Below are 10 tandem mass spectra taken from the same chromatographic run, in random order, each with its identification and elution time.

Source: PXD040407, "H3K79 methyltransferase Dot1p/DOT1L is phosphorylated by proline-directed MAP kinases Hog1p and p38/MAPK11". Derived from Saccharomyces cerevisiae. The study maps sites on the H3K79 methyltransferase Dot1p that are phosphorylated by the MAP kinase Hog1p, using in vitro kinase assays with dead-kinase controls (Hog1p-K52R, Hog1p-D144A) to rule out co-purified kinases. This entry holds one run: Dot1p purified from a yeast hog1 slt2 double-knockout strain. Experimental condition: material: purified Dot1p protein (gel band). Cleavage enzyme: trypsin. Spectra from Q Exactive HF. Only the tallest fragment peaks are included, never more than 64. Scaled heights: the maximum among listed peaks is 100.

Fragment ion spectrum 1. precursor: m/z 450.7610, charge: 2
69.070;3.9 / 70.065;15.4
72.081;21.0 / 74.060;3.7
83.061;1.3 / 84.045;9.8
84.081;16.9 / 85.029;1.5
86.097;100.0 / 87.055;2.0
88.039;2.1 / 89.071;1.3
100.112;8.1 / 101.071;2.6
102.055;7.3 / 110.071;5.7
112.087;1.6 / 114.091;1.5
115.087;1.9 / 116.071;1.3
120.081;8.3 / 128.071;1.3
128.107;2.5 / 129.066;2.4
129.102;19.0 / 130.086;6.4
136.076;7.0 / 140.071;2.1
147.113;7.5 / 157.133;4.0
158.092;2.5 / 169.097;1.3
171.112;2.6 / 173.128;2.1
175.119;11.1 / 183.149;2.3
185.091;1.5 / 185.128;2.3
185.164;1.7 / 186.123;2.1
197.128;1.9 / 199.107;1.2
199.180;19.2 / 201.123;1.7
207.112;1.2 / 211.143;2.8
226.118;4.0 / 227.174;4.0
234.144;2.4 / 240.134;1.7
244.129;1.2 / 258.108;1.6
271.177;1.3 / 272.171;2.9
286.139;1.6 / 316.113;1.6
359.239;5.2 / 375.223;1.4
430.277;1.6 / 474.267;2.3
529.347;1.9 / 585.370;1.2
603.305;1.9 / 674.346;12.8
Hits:
1. LIAEDALR | near certain
Assignments:
- y1, 175.12
- y3, 359.24
- y4, 474.27
- y5, 603.31
- y6, 674.35
- b2, 227.17
- y1-NH3, 158.09
- y2-NH3, 271.18
- a2, 199.18
- int. IA-CO, 157.13
- int. IA, 185.13
- int. AED, 316.11
- Imm-E-H2O, 84.05
- Imm-L/I, 86.10
- Imm-D, 88.04
- Imm-E, 102.06
- Imm-R-NH3, 112.09
Retention time: 28.1 min

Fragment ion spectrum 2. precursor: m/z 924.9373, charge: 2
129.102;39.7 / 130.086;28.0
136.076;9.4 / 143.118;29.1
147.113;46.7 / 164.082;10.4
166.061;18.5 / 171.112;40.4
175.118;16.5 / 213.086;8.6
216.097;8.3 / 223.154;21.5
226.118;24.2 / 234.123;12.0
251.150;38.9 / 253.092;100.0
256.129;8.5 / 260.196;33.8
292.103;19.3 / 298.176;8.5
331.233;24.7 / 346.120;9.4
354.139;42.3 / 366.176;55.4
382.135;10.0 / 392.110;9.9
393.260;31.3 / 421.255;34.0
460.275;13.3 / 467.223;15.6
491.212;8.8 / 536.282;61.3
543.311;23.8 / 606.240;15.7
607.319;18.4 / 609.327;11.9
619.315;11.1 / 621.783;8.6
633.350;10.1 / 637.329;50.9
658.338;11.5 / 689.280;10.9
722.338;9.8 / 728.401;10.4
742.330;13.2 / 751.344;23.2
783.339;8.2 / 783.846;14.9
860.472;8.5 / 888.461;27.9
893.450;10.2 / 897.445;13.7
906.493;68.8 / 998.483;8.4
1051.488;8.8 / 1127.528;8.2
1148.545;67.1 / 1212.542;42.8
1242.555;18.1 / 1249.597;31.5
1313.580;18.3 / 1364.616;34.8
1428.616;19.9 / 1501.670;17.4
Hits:
1. AVIHDTPYTEDM[Oxidation]EALK | near certain
Assignments:
- y1, 147.11
- y2, 260.20
- y3, 331.23
- y4, 460.28
- y6, 722.34
- y10, 1212.54
- y11, 1313.58
- y12, 1428.62
- y13++, 783.34
- b2, 171.11
- b4, 421.26
- b5, 536.28
- b6, 637.33
- b8, 897.45
- b9, 998.48
- b10, 1127.53
- b11, 1242.56
- b11++, 621.78
- y1-H2O, 129.10
- y1-NH3, 130.09
- y5-CH4SO, 543.31
- y6-CH4SO, 658.34
- y9-CH4SO, 1051.49
- y10-CH4SO, 1148.55
- y11-CH4SO, 1249.60
- y12-CH4SO, 1364.62
- y13-CH4SO, 1501.67
- y13-CH4SO++, 751.34
- b6-H2O, 619.32
- a2, 143.12
- a4, 393.26
- int. HDT, 354.14
- int. IHD, 366.18
- int. EDM[Oxidation], 392.11
- int. IHDT, 467.22
- int. PYTE, 491.21
- int. PYTED, 606.24
- Imm-Y, 136.08
- y13++ isotope, 783.85
Retention time: 26.8 min

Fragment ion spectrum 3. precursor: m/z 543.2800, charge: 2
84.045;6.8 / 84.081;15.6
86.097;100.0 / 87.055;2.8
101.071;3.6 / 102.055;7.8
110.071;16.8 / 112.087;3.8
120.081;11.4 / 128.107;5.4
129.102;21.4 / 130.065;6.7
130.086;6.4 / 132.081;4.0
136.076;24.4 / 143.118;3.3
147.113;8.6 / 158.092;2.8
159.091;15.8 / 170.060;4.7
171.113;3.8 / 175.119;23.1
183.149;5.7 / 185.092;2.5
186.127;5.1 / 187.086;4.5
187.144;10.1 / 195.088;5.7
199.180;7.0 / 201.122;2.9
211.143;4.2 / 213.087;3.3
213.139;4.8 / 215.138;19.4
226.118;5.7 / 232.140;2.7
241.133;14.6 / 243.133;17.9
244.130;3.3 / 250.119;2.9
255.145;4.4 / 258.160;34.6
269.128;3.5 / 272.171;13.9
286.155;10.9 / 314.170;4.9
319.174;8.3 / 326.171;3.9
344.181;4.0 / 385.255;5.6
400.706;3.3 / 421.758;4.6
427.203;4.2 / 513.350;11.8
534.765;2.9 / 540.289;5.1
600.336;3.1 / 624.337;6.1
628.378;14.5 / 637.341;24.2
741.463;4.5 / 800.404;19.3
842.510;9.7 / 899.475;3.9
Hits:
1. WVYPLHDR | near certain
Assignments:
- y1, 175.12
- y3, 427.20
- y4, 540.29
- y5, 637.34
- y5++, 319.17
- y6, 800.40
- y6++, 400.71
- y7, 899.48
- b2, 286.16
- y1-NH3, 158.09
- a2, 258.16
- p-NH3++, 534.77
- int. PL-CO, 183.15
- int. PL, 211.14
- Imm-L/I, 86.10
- Imm-H, 110.07
- Imm-R-NH3, 112.09
- Imm-Y, 136.08
- Imm-W, 159.09
Retention time: 29.0 min

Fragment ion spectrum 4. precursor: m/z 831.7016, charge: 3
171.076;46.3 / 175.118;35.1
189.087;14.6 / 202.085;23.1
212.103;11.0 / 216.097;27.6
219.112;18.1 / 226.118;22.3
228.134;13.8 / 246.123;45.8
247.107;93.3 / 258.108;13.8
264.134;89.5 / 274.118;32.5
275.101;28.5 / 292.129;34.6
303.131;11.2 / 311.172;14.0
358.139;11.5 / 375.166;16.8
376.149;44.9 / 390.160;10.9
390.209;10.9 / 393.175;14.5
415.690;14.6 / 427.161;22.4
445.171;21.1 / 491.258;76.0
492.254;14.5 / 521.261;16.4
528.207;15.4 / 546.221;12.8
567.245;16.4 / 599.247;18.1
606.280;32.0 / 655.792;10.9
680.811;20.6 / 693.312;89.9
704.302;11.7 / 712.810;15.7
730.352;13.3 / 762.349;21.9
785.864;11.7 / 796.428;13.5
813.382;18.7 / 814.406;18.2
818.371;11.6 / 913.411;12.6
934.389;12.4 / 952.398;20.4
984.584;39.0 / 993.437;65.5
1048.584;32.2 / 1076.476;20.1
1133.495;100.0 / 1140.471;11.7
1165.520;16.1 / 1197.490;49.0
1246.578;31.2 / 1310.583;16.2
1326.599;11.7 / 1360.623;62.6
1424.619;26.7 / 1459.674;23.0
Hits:
1. QYTSTSSSQVNLGM[Oxidation]YHSDTNTR | near certain
Assignments:
- y1, 175.12
- y3, 390.21
- y4, 491.26
- y5, 606.28
- y6, 693.31
- y7++, 415.69
- y8, 993.44
- y9, 1140.47
- y10, 1197.49
- y10++, 599.25
- y11, 1310.58
- y11++, 655.79
- y12, 1424.62
- y12++, 712.81
- y13++, 762.35
- y16++, 913.41
- b2, 292.13
- b3, 393.18
- y9-CH4SO, 1076.48
- y10-CH4SO, 1133.50
- y11-CH4SO, 1246.58
- y12-CH4SO, 1360.62
- y12-CH4SO++, 680.81
- y12-NH3++, 704.30
- y13-CH4SO++, 730.35
- b2-H2O, 274.12
- b2-NH3, 275.10
- b3-H2O, 375.17
- b3-NH3, 376.15
- b9-H2O, 952.40
- b11-H2O, 1165.52
- a2, 264.13
- int. TS-H2O, 171.08
- int. TS, 189.09
- int. SQ, 216.10
- int. QV, 228.13
- int. SSQ, 303.13
- int. SSSQ, 390.16
Retention time: 25.5 min

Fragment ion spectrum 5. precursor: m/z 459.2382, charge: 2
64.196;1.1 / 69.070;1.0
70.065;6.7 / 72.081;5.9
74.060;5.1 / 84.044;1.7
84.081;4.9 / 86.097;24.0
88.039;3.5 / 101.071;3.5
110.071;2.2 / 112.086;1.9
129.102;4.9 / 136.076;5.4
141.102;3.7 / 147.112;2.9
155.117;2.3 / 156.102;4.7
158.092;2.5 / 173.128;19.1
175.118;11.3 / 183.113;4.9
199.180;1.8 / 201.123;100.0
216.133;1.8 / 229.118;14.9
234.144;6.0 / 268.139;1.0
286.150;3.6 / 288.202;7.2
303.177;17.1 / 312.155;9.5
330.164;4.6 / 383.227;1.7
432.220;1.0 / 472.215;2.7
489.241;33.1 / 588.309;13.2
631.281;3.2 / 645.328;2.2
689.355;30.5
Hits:
1. DITVGEQR | near certain
Assignments:
- y1, 175.12
- y2, 303.18
- y3, 432.22
- y4, 489.24
- y5, 588.31
- y6, 689.36
- b2, 229.12
- b3, 330.16
- y1-NH3, 158.09
- y2-NH3, 286.15
- y4-NH3, 472.22
- b3-H2O, 312.16
- a1, 88.04
- a2, 201.12
- Imm-V, 72.08
- Imm-T, 74.06
- Imm-E-H2O, 84.04
- Imm-L/I, 86.10
- Imm-Q, 101.07
- Imm-R-NH3, 112.09
Retention time: 23.1 min

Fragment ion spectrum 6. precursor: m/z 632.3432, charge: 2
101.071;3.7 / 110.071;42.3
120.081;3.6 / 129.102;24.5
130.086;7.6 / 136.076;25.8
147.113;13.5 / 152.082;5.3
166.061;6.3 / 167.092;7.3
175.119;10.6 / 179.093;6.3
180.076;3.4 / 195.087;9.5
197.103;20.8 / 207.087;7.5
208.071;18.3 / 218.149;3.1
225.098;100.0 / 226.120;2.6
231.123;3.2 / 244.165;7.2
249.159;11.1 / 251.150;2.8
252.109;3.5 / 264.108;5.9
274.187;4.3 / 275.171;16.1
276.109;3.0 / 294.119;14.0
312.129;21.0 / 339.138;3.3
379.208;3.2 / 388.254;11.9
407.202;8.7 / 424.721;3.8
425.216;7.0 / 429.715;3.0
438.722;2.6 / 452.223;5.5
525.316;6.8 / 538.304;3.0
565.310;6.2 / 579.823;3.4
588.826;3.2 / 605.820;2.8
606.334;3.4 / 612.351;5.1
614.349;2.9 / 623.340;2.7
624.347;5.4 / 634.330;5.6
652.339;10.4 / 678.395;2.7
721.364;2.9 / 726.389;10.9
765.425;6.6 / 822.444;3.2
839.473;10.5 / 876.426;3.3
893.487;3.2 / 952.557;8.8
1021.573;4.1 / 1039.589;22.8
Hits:
1. SHSLINSHIGAK | near certain
Assignments:
- y1, 147.11
- y2, 218.15
- y3, 275.17
- y4, 388.25
- y5, 525.32
- y6, 612.35
- y7, 726.39
- y8, 839.47
- y9, 952.56
- y10, 1039.59
- y11++, 588.83
- b2, 225.10
- b3, 312.13
- b4, 425.22
- b5, 538.30
- b6, 652.34
- b8, 876.43
- b8++, 438.72
- y1-H2O, 129.10
- y1-NH3, 130.09
- y8-NH3, 822.44
- y10-H2O, 1021.57
- y11-H2O++, 579.82
- b2-H2O, 207.09
- b3-H2O, 294.12
- b4-H2O, 407.20
- b6-H2O, 634.33
- b7-H2O, 721.36
- b8-H2O++, 429.72
- a2, 197.10
- a6, 624.35
- p-H2O++, 623.34
- int. HI, 251.15
- int. NSH, 339.14
- int. HIGA, 379.21
- int. INSH, 452.22
- Imm-H, 110.07
Retention time: 22.8 min

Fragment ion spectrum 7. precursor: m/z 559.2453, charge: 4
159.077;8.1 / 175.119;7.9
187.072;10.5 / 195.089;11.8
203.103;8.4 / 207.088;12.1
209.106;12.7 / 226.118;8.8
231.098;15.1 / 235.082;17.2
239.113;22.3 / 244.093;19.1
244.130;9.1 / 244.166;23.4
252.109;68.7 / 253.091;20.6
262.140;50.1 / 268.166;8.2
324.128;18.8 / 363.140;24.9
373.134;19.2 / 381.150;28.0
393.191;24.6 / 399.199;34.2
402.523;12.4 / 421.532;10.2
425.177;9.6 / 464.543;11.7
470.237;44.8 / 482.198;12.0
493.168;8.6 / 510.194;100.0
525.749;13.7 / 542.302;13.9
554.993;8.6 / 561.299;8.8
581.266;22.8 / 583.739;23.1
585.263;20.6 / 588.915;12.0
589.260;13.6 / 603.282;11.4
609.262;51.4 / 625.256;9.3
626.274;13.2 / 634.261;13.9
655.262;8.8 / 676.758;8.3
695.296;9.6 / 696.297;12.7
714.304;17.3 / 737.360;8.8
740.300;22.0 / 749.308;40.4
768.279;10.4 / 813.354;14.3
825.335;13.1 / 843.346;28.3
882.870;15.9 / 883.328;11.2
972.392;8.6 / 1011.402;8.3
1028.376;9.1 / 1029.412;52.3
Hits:
1. HNEEVKTETHGEEEDAHDK | near certain
Assignments:
- y2, 262.14
- y3, 399.20
- y4, 470.24
- y5, 585.26
- y6, 714.30
- y7, 843.35
- y8, 972.39
- y9, 1029.41
- y10++, 583.74
- y11++, 634.26
- y13++, 749.31
- y14++, 813.35
- b2, 252.11
- b3, 381.15
- b4, 510.19
- b5, 609.26
- b6, 737.36
- b10++, 603.28
- b10+++, 402.52
- b11+++, 421.53
- b12+++, 464.54
- b15++, 882.87
- b15+++, 588.92
- y2-H2O, 244.13
- y6-H2O, 696.30
- y7-H2O, 825.34
- y9-H2O, 1011.40
- y11-H2O++, 625.26
- y13-H2O++, 740.30
- b2-NH3, 235.08
- b3-H2O, 363.14
- b4-NH3, 493.17
- b9-H2O++, 525.75
- a4, 482.20
- a5, 581.27
- p-NH3++++, 554.99
- int. GE-CO, 159.08
- int. GE, 187.07
- int. HG, 195.09
- int. TE-CO, 203.10
- int. AH, 209.11
- int. TE, 231.10
- int. TH, 239.11
- int. NE, 244.09
- int. HD, 253.09
- int. HGE, 324.13
- int. NEE, 373.13
- int. ETHG, 425.18
Retention time: 17.6 min

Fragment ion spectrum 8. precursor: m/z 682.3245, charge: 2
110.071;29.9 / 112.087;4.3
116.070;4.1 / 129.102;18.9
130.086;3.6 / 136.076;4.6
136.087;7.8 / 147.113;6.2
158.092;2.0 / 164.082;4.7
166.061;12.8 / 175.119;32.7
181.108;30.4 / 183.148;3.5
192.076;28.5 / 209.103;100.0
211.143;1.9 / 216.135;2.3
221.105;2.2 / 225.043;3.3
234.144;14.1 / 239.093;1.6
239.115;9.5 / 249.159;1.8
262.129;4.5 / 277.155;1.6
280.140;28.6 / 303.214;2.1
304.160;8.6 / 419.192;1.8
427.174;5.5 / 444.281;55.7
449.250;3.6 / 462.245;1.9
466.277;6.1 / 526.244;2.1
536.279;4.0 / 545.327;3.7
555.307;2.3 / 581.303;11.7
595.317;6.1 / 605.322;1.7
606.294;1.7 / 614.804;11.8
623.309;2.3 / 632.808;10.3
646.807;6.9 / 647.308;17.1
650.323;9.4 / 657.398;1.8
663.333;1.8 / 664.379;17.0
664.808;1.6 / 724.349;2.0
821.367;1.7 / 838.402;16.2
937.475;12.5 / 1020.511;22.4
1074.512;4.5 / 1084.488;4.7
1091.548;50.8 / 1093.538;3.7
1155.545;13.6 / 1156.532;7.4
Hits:
1. AHAM[Oxidation]VNEEYKR | near certain
Assignments:
- y1, 175.12
- y2, 303.21
- y3, 466.28
- y4, 595.32
- y6, 838.40
- y7, 937.48
- y9, 1155.55
- y10++, 646.81
- b2, 209.10
- b3, 280.14
- b4, 427.17
- b5, 526.24
- y1-NH3, 158.09
- y3-NH3, 449.25
- y6-NH3, 821.37
- y8-CH4SO, 1020.51
- y9-CH4SO, 1091.55
- y10-CH4SO++, 614.80
- b3-H2O, 262.13
- b5-CH4SO, 462.25
- a2, 181.11
- p-CH4SO++, 650.32
- Imm-H, 110.07
- Imm-R-NH3, 112.09
- Imm-Y, 136.08
Retention time: 18.8 min

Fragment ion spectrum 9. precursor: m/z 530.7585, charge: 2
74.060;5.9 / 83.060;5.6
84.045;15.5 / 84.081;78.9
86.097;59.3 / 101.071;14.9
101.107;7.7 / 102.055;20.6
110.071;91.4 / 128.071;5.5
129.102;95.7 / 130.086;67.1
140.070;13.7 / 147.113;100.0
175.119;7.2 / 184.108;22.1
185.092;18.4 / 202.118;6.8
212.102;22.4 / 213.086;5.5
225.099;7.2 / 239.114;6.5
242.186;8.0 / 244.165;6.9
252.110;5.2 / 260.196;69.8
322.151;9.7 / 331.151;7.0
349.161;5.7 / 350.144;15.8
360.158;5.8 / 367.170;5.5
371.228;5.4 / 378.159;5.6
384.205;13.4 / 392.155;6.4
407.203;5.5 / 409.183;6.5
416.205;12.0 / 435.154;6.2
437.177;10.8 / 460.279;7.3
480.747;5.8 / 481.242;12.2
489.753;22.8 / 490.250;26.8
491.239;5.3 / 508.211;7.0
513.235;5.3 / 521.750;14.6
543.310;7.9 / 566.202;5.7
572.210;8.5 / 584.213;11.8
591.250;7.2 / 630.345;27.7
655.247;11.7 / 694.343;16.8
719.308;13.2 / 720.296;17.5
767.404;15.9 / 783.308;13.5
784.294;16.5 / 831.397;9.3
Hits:
1. QTHSM[Oxidation]AELK | near certain
Assignments:
- y1, 147.11
- y2, 260.20
- y4, 460.28
- y6, 694.34
- y7, 831.40
- y7++, 416.21
- b3, 367.17
- y1-H2O, 129.10
- y1-NH3, 130.09
- y2-H2O, 242.19
- y3-H2O, 371.23
- y5-CH4SO, 543.31
- y6-CH4SO, 630.35
- y7-CH4SO, 767.40
- y7-CH4SO++, 384.21
- y7-H2O++, 407.20
- b2-H2O, 212.10
- b2-NH3, 213.09
- b3-H2O, 349.16
- b3-NH3, 350.14
- b4-NH3, 437.18
- b5-NH3, 584.21
- b6-NH3, 655.25
- b7-H2O, 783.31
- b7-NH3, 784.29
- b7-H2O++, 392.16
- a1, 101.07
- a2, 202.12
- p-H2O++, 521.75
- int. HS, 225.10
- int. TH, 239.11
- int. SM[Oxidation]AE, 435.15
- Imm-T, 74.06
- Imm-E-H2O, 84.05
- Imm-K-NH3, 84.08
- Imm-L/I, 86.10
- Imm-K, 101.11
- Imm-E, 102.06
- Imm-H, 110.07
Retention time: 18.0 min

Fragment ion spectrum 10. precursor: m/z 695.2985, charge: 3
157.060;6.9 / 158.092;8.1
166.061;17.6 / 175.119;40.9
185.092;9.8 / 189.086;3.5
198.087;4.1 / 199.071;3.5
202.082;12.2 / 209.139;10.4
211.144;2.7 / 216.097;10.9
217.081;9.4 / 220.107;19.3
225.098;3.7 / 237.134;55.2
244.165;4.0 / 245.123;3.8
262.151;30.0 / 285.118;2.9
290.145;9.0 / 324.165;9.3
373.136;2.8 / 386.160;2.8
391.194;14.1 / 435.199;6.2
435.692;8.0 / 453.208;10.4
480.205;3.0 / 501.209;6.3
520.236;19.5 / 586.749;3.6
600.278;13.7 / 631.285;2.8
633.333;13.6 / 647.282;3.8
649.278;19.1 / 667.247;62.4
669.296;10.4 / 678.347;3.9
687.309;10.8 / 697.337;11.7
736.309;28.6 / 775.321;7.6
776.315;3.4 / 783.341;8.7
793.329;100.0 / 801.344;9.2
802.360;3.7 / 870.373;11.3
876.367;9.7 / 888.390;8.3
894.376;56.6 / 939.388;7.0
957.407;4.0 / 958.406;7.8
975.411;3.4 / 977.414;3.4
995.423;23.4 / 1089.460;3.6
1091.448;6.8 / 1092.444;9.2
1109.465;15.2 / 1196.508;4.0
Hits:
1. VHSEFSNSSNTTGSEEESR | near certain
Assignments:
- y1, 175.12
- y2, 262.15
- y3, 391.19
- y4, 520.24
- y5, 649.28
- y6, 736.31
- y7, 793.33
- y8, 894.38
- y9, 995.42
- y10, 1109.47
- y11, 1196.51
- b2, 237.13
- b3, 324.17
- b4, 453.21
- b5, 600.28
- b6, 687.31
- b7, 801.34
- b8, 888.39
- b9, 975.41
- b10, 1089.46
- y1-NH3, 158.09
- y2-NH3, 245.12
- y7-H2O, 775.32
- y8-H2O, 876.37
- y9-H2O, 977.41
- y10-H2O, 1091.45
- y10-NH3, 1092.44
- b4-H2O, 435.20
- b6-H2O, 669.30
- b7-H2O, 783.34
- b8-H2O, 870.37
- b8-H2O++, 435.69
- b9-H2O, 957.41
- b11-H2O++, 586.75
- a2, 209.14
- int. SE-CO, 189.09
- int. NT-H2O, 198.09
- int. SE-H2O, 199.07
- int. SN, 202.08
- int. NT, 216.10
- int. SE, 217.08
- int. HS, 225.10
- int. HSEF, 501.21
Retention time: 20.9 min